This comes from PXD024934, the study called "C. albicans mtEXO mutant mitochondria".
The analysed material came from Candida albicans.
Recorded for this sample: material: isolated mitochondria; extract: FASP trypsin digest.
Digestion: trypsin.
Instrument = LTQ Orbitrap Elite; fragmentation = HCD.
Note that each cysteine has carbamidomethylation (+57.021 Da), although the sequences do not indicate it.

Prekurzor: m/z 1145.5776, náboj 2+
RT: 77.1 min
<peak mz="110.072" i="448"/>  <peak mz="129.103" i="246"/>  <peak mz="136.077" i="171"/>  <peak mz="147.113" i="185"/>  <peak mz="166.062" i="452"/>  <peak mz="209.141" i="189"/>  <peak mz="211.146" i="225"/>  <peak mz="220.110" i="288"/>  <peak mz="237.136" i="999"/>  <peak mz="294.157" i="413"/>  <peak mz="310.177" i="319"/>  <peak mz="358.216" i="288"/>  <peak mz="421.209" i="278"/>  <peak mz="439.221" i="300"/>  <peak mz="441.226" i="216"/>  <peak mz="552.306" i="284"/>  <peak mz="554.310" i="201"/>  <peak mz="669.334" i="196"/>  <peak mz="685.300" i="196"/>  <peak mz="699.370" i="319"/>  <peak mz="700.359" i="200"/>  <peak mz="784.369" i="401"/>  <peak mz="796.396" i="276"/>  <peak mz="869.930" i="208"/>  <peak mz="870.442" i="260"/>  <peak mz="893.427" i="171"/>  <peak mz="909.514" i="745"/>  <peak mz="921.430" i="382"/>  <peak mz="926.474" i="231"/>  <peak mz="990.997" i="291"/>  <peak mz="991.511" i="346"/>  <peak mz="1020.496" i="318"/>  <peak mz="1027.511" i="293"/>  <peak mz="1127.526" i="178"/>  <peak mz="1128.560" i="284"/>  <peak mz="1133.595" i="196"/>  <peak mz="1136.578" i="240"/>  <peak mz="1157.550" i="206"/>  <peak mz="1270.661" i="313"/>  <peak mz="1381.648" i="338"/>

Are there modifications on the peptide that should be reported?
No modifications to list.

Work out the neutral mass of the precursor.
2289.141 Da, calculated as (m/z − 1.00728) × 2.

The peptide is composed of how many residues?
19 amino acid residues.

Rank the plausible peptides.
  VHGFLDDHVHSHPLFIEYK (99%)

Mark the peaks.
147.113 y1, 310.177 y2, 439.221 y3, 552.306 y4, 699.370 y5, 909.514 y7, 1133.595 y9, 1270.661 y10, 1027.511 y17++, 237.136 b2, 294.157 b3, 441.226 b4, 554.310 b5, 669.334 b6, 784.369 b7, 921.430 b8, 1020.496 b9, 1157.550 b10, 1381.648 b12, 796.396 b14++, 869.930 b15++, 926.474 b16++, 990.997 b17++, 129.103 y1-H2O, 421.209 y3-H2O, 209.141 a2, 893.427 a8, 1136.578 parent-H2O++, 211.146 int. PL, 358.216 int. PLF, 110.072 immonium H, 136.077 immonium Y

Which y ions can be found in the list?
y1, y2, y3, y4, y5, y7, y9, y10 and y17.

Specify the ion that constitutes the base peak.
m/z 237.136 = b2; the first 2 residues (VH), charge 1+.

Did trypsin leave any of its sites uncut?
No missed cleavages.

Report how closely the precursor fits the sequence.
Calc. m/z 1145.5738, error +3.3 ppm.